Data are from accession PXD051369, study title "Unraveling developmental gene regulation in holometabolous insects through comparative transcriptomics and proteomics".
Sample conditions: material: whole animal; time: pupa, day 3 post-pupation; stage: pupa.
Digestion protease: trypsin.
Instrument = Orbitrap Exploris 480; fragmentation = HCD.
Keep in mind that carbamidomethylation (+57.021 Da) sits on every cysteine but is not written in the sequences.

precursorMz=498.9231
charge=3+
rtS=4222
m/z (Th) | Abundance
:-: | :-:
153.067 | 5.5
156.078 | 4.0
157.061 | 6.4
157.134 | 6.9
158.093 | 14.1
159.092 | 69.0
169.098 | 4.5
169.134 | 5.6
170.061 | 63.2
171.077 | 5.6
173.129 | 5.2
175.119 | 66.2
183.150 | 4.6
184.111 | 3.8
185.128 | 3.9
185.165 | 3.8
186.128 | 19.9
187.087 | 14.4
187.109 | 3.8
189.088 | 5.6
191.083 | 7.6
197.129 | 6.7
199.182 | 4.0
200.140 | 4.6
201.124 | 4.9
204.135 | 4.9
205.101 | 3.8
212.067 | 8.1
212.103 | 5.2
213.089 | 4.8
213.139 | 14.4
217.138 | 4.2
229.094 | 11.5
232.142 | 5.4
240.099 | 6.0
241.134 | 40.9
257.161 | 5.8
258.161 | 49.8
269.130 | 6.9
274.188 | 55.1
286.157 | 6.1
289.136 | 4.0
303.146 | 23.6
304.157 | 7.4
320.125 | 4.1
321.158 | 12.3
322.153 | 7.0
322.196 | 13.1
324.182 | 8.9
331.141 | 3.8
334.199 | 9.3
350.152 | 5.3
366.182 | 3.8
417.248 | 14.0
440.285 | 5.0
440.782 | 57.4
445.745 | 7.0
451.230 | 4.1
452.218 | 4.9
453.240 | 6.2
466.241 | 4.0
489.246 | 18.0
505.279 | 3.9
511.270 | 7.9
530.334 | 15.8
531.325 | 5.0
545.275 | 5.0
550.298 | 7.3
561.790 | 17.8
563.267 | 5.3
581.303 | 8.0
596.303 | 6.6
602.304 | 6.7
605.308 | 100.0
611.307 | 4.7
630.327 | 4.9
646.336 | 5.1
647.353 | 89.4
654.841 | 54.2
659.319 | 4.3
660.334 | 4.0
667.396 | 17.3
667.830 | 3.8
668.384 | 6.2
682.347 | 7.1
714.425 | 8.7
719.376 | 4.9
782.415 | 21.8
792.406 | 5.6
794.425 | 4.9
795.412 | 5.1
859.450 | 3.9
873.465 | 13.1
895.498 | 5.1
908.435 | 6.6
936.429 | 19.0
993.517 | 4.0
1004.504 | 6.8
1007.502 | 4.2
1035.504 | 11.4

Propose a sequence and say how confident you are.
{"WVSTMSRPFEVR": "confident"}

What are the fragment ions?
158.093: y1-NH3 | 159.092: immonium W | 169.098: VS-H2O internal | 171.077: ST-H2O internal | 175.119: y1 | 187.109: VS internal | 189.088: ST internal | 257.161: y2-NH3 | 258.161: a2 | 274.188: y2 | 286.157: b2 | 324.182: y5 2+ | 445.745: y7 2+ | 511.270: y8 2+ | 550.298: y4 | 561.790: y9 2+ | 596.303: y10-H2O 2+ | 605.308: y10 2+ | 630.327: y5-NH3 | 646.336: y11-NH3 2+ | 647.353: y5 | 654.841: y11 2+ | 873.465: y7-NH3 | 1004.504: y8-NH3

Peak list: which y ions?
y1, y2, y4, y5, y7, y8, y9, y10 and y11.

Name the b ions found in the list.
b2.

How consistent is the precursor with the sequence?
Taking 498.9222 as the calculated m/z, the error equals +1.7 ppm.